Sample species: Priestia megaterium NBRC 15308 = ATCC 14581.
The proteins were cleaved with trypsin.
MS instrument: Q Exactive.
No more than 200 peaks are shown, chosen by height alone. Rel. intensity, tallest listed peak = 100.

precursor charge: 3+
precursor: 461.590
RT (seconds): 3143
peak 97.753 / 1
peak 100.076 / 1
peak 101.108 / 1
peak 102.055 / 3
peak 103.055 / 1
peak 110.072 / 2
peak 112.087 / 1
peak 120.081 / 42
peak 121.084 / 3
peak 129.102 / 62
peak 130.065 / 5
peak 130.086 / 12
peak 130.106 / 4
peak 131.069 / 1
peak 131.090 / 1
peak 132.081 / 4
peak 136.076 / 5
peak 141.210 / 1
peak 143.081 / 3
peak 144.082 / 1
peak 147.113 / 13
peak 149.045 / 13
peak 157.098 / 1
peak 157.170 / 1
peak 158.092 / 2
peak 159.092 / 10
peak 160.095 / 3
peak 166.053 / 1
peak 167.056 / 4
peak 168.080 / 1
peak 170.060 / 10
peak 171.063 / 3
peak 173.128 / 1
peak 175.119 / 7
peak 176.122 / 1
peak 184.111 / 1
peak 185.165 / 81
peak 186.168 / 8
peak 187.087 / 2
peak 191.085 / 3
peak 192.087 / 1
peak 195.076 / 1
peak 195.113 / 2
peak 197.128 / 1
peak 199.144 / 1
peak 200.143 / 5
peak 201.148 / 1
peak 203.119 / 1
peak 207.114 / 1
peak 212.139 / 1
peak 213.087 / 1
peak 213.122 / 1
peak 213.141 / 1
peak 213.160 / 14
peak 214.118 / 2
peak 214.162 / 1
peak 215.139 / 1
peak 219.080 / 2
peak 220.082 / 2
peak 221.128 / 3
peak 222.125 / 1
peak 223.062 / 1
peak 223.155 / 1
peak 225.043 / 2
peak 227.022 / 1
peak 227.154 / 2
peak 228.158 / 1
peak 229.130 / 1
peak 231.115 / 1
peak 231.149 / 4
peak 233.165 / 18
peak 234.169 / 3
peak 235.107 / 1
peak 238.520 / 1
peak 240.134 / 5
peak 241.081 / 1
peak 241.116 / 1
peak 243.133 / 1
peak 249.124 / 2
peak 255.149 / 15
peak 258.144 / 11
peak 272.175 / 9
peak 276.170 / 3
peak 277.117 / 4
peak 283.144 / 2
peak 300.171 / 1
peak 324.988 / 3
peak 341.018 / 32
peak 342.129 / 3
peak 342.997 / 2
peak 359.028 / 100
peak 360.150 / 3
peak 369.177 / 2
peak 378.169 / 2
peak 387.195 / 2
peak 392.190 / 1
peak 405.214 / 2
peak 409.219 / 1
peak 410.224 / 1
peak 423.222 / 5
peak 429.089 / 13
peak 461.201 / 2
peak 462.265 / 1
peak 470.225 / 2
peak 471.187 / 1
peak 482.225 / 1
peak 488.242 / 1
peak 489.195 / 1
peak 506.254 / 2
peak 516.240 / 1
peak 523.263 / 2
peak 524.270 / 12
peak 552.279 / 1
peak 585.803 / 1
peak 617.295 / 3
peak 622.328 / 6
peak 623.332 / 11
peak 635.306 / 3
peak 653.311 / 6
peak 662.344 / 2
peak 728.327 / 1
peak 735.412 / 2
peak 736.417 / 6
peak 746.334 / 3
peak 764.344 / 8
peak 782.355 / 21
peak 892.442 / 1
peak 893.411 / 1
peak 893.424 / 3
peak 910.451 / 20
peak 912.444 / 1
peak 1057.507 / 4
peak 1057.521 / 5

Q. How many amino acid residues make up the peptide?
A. A total of 11 residues.

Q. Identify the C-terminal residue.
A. Lysine (K)

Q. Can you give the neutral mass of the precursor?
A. 1381.748 Da [(m/z − 1.00728) × 3].

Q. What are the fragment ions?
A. y1 (147.113), y3 (423.222), y4 (524.270), y5 (653.311), y6 (782.355), y7 (910.451), y8 (1057.521), y9 2+ (585.803), b2 (213.160), y1-H2O (129.102), y1-NH3 (130.086), y2-H2O (258.144), y2-NH3 2+ (130.065), y3-H2O (405.214), y4-H2O (506.254), y5-H2O (635.306), y6-H2O (764.344), y7-H2O (892.442), y7-NH3 (893.424), a2 (185.165), K immonium (101.108), E immonium (102.055), F immonium (120.081), F immonium 13C (121.084), y1-H2O 13C (130.106), y1-NH3 13C (131.090), a2 13C (186.168), b2 13C (214.162)

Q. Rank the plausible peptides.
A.
- LVIFKEETFEK: 0.99

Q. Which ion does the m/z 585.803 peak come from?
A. The peak at m/z 585.803 is assigned to y9 2+, which represents the last 9 residues (IFKEETFEK), charge 2+.

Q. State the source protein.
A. Uncharacterized protein (BG04_3405, A0A0B6AJ03), residues 44 to 54.